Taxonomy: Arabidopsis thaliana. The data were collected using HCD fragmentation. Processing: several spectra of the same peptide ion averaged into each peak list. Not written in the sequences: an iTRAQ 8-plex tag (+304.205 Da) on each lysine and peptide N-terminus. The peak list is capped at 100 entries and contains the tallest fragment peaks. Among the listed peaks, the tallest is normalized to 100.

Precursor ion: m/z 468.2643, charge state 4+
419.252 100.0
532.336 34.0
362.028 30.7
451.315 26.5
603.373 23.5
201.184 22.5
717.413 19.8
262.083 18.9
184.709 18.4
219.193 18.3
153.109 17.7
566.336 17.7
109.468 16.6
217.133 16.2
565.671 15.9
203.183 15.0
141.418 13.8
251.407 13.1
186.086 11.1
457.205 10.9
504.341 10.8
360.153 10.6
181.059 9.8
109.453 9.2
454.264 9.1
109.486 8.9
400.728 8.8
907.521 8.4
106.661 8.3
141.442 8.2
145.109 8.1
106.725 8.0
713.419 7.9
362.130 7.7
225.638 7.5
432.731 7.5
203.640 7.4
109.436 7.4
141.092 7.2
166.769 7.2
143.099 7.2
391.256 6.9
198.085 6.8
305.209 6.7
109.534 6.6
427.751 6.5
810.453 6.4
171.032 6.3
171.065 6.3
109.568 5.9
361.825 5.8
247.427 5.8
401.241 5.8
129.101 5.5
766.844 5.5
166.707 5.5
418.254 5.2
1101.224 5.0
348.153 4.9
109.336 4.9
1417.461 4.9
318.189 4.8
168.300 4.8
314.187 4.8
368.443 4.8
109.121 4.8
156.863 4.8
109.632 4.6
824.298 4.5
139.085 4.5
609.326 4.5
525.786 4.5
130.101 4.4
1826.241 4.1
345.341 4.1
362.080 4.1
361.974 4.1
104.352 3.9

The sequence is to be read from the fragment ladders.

Precursor (4+) at m/z 468.2643: neutral mass 1869.028 Da.

Here is the y series, read from the C-terminus and starting from water plus a proton (19.018):
y1 451.315: +432.297 = K(+304.21)
y2 566.336: +115.021 = D
y3 713.419: +147.083 = F
y4 810.453: +97.034 = P
y5 907.521: +97.068 = P
MH+ minus the last y ion: 962.51 = a stretch that the mass alone does not identify

b-ion ladder, read starting at the N-terminus, from a single proton (1.007):
b1 419.252: +418.245 = N with the terminal +304.21
b2 532.336: +113.084 = L/I
b3 603.373: +71.037 = A
b4 717.413: +114.040 = N

The complement of y 907.521 lies 246.11 from b 717.413: perhaps M(+15.99) + V (order unknown)

Together the steps give NLAN[gap 246.11]PPFDK, with each open stretch written as its mass. Any L could be I.

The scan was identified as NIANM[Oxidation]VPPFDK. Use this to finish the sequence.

246.11: M[Oxidation]V, 246.104 by calculation
Its calculated mass is 1869.028 Da, and the precursor gives 1869.028.

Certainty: 99%
Peak assignments:
m/z 419.252: b1
m/z 532.336: b2
m/z 451.315: y1
m/z 603.373: b3
m/z 717.413: b4
m/z 566.336: y2
m/z 457.205: internal PPFD
m/z 504.341: a2
m/z 360.153: internal PFD
m/z 454.264: y5++
m/z 907.521: y5
m/z 713.419: y3
m/z 391.256: a1
m/z 305.209: intact tag
m/z 810.453: y4